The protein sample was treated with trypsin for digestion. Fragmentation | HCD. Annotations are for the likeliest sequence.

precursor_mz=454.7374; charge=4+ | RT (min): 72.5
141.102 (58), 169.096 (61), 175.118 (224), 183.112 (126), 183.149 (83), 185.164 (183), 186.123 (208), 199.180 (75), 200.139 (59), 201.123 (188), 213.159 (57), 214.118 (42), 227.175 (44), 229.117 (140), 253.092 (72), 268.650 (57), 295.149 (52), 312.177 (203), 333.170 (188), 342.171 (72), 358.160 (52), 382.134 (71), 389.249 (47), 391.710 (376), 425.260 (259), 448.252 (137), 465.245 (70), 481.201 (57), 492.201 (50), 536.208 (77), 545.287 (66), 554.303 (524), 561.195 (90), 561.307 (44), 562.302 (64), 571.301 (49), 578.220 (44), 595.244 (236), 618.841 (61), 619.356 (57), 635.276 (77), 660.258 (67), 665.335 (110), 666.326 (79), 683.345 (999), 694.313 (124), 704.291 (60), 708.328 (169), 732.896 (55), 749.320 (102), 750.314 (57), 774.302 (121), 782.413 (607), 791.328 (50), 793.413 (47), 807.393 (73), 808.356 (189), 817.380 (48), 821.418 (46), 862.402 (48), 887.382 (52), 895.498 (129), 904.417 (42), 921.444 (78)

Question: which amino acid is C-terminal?
Arginine (R)

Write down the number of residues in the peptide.
It contains 15 residues.

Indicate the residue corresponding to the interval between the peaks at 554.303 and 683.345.
Spacing 129.042 -> glutamate (E), residue mass 129.043.

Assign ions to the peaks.
| m/z | ion |
|---|---|
| 175.12 | y1 |
| 185.16 | int. LV-CO |
| 186.12 | a2 |
| 199.18 | int. LL-CO |
| 201.12 | int. EV-CO |
| 213.16 | int. LV |
| 214.12 | b2 |
| 227.18 | int. LL |
| 229.12 | int. EV |
| 253.09 | int. DH |
| 268.65 | y4-H2O 2+ |
| 295.15 | y2-NH3 |
| 312.18 | y2 |
| 333.17 | y5-H2O 2+ |
| 358.16 | int. VEE |
| 382.13 | int. DHE |
| 391.71 | y6 2+ |
| 425.26 | y3 |
| 448.25 | y7 2+ |
| 481.20 | int. VDHE |
| 554.30 | y4 |
| 578.22 | b5-NH3 |
| 595.24 | b5 |
| 665.34 | y5-H2O |
| 683.35 | y5 |
| 694.31 | b6 |
| 782.41 | y6 |
| 791.33 | b7-NH3 |
| 808.36 | b7 |
| 821.42 | b14 2+ |
| 895.50 | y7 |
| 904.42 | b8-NH3 |
| 921.44 | b8 |

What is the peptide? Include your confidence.
NVDHEVNLLVEEIHR
Posterior probability: 99%

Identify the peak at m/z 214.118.
The ion observed at m/z 214.118 is b2. It represents the first 2 residues (NV), charge 1+.

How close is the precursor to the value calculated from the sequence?
Since the calculated m/z is 454.7392, the error works out to -3.9 ppm.

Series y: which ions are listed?
y1, y2, y3, y4, y5, y6 and y7.

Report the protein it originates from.
Costars family protein ABRACL (ABRACL, Q9P1F3), residues 2 to 16.